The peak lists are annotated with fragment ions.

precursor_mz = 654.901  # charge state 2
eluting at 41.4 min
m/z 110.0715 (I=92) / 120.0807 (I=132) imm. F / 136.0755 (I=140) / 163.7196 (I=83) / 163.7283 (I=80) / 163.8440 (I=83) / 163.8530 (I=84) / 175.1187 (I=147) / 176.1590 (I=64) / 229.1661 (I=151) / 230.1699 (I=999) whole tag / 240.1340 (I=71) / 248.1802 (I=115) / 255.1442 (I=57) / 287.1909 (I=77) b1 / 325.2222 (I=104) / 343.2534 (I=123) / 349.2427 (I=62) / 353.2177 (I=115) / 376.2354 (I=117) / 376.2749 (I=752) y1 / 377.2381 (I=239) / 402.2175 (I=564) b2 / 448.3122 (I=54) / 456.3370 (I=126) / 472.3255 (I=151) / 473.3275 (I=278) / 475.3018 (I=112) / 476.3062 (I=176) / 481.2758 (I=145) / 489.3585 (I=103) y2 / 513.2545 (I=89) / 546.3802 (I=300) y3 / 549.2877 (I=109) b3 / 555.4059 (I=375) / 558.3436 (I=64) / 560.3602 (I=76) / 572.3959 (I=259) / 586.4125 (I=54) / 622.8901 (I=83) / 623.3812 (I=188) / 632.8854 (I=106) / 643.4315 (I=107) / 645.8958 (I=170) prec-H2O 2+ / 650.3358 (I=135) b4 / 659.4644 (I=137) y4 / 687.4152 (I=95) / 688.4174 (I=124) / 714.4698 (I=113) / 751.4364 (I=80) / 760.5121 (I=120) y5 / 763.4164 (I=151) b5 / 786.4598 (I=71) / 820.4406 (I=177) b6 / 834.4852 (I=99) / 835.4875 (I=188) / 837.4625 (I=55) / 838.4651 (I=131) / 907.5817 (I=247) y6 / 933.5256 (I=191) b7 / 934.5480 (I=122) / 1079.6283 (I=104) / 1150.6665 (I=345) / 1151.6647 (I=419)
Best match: [TMT6plex]-GN[Deamidated]FTLGIK[TMT6plex], probability 0.99
PTMs: a TMT 6/10/11-plex tag on the N-terminus, deamidation on N2 and a TMT 6/10/11-plex tag on K8 | Formula: C55[13C]8H103N11[15N]2O16 | Calculated mass: 1307.7855 Da | Explained intensity: 41% | Cleavages seen: 7 of 7 | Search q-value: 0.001 | Protein match: Large ribosomal subunit protein uL5 (rplE, A0A6P1ZE47) | Position in protein: 126-133 | Taxon: Oceanidesulfovibrio marinus | Observed mass: 1307.787 Da

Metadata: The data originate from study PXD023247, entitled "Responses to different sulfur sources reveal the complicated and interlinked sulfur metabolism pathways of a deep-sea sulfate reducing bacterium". Sample: Oceanidesulfovibrio marinus. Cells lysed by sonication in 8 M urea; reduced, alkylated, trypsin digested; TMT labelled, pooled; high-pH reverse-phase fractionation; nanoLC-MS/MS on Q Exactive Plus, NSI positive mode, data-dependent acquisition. Recorded for this sample: run type: fraction series; strain: CS1; material: cells. The digest was prepared with trypsin. MS2 spectra: HCD, acquired on Q Exactive Plus.